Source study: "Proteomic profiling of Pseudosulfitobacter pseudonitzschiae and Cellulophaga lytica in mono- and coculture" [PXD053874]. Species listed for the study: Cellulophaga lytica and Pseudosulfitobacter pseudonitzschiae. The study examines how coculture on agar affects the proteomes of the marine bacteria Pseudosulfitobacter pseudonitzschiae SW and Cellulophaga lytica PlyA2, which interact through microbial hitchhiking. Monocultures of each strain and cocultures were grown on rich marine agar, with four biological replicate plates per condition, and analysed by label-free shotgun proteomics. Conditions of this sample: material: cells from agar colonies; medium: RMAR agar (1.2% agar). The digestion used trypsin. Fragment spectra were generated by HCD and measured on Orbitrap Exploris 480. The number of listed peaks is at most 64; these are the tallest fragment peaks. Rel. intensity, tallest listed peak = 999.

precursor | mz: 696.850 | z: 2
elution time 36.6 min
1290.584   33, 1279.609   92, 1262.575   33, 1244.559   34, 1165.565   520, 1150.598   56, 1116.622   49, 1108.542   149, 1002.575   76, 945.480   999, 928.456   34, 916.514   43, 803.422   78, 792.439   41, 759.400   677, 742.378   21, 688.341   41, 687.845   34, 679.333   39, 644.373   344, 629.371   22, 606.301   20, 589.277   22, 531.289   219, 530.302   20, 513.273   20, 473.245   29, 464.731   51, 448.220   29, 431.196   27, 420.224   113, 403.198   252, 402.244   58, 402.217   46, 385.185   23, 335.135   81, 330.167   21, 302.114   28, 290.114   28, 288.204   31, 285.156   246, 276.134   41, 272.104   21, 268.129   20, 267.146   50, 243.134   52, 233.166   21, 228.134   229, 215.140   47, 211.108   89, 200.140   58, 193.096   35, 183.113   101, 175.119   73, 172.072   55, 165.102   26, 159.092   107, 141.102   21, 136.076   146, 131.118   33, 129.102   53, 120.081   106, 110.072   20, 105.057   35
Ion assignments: 175.119 = y1 +R; 288.204 = y2 +L; 402.244 = y3 +N; 531.289 = y4 +E; 644.373 = y5 +I; 759.400 = y6 +D; 945.480 = y7 +W; 473.245 = y7^2+; 1108.542 = y8 +Y; 1165.565 = y9 +G; 1279.609 = y10 +N; 228.134 = b2 +LN; 285.156 = b3 +G; 448.220 = b4 +Y; 513.273 = y4-18; 742.378 = y6-17; 928.456 = y7-17; 464.731 = y7-17^2+; 1262.575 = y10-17; 211.108 = b2-17; 267.146 = b3-18; 268.129 = b3-17; 431.196 = b4-17; 200.140 = a2; 420.224 = a4; 687.845 = precursor-18^2+; 688.341 = precursor-17^2+; 172.072 = internal NG; 215.140 = internal IE-28; 243.134 = internal IE; 302.114 = internal WD; 335.135 = internal NGY; 136.076 = Imm-Y; 159.092 = Imm-W
Best hit: LNGYWDIENLR
Certainty: 99%
Alternatives: none found
PTMs: none | Calculated mass: 1391.6834 Da | Intensity explained: 77% | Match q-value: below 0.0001 | Species: Cellulophaga lytica | Precursor neutral mass: 1391.685 Da | Stretches of unproven order: none